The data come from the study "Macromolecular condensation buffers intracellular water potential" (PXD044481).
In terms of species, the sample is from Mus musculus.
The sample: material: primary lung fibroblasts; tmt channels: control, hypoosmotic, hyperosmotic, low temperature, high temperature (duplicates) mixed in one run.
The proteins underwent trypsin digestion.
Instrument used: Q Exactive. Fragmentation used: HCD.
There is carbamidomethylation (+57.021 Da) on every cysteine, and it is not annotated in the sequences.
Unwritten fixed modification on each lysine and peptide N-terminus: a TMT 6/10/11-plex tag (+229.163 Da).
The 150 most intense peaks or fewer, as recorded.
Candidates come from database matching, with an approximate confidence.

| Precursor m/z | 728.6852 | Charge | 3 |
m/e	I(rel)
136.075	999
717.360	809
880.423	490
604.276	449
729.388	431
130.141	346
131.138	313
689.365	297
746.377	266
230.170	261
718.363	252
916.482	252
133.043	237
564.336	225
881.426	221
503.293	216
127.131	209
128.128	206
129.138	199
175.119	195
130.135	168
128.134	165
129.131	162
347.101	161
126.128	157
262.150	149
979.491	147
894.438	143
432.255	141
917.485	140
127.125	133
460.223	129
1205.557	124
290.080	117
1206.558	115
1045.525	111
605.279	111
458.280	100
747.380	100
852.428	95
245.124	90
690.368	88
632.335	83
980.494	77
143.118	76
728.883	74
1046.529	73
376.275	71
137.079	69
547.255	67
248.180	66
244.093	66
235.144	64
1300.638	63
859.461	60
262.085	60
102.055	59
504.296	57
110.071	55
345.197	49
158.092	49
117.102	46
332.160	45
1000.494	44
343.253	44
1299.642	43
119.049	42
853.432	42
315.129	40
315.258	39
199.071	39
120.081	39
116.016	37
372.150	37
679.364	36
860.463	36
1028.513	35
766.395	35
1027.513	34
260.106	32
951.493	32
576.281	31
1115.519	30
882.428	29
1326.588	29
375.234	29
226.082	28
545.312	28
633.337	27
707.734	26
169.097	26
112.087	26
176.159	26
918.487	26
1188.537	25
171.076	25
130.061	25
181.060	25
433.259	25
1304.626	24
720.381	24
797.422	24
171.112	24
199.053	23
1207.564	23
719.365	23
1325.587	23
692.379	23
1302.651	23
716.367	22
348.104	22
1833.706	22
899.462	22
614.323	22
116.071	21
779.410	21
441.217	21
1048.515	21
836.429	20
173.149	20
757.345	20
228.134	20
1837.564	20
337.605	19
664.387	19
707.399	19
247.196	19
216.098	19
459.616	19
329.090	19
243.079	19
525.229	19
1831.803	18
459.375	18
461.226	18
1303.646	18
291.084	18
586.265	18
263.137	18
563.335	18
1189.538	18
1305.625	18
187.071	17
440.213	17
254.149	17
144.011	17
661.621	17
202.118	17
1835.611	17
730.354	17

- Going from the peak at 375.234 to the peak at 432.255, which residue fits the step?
  Observed difference: 57.021. Matching residue: glycine (G). Residue mass: 57.021.

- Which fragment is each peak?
  102.06: imm. E, 112.09: imm. R-NH3, 126.13: reporter ion, 127.13: reporter ion, 127.13: reporter ion, 128.13: reporter ion, 128.13: reporter ion, 129.13: reporter ion, 129.14: reporter ion, 130.14: reporter ion, 130.14: reporter ion, 131.14: reporter ion, 133.04: imm. C(cam), 136.08: imm. Y, 137.08: imm. Y isotope, 143.12: internal GI-CO, 158.09: y1-NH3, 171.11: internal GI, 175.12: y1, 187.07: internal EG, 216.10: internal NE-CO, 226.08: internal NE-H2O, 228.13: internal IN, 230.17: tag ion, 235.14: internal YV-CO, 244.09: internal NE, 245.12: y2-NH3, 260.11: internal VC, 262.09: internal CE-CO, 262.15: y2, 263.14: internal YV, 290.08: internal CE, 291.08: internal CE isotope, 315.13: internal NEA, 329.09: internal CEG-H2O, 345.20: b1, 347.10: internal CEG, 348.10: internal CEG isotope, 372.15: internal NEAG, 375.23: y3, 432.26: y4, 433.26: y4 isotope, 460.22: b2, 461.23: b2 isotope, 503.29: y5, 504.30: y5 isotope, 547.26: b3, 576.28: a4, 586.27: b4-H2O, 604.28: b4, 605.28: b4 isotope, 614.32: y6-H2O, 632.34: y6, 633.34: y6 isotope, 689.37: a5, 690.37: a5 isotope, 717.36: b5, 718.36: b5 isotope, 719.37: b5 2nd isotope, 746.38: y7, 747.38: y7 isotope, 852.43: a6, 853.43: a6 isotope, 859.46: y8, 860.46: y8 isotope, 880.42: b6, 881.43: b6 isotope, 882.43: b6 2nd isotope, 899.46: y9-NH3, 916.48: y9, 917.49: y9 isotope, 918.49: y9 2nd isotope, 951.49: a7, 979.49: b7, 980.49: b7 isotope, 1027.51: y10-H2O, 1028.51: y10-H2O isotope, 1045.53: y10, 1046.53: y10 isotope, 1188.54: y11-NH3, 1189.54: y11-NH3 isotope, 1205.56: y11, 1206.56: y11 isotope, 1207.56: y11 2nd isotope, 1304.63: y12, 1305.63: y12 isotope, 1325.59: b10, 1326.59: b10 isotope

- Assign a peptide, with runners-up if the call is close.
  DDSGIYVCEGINEAGISR - 0.99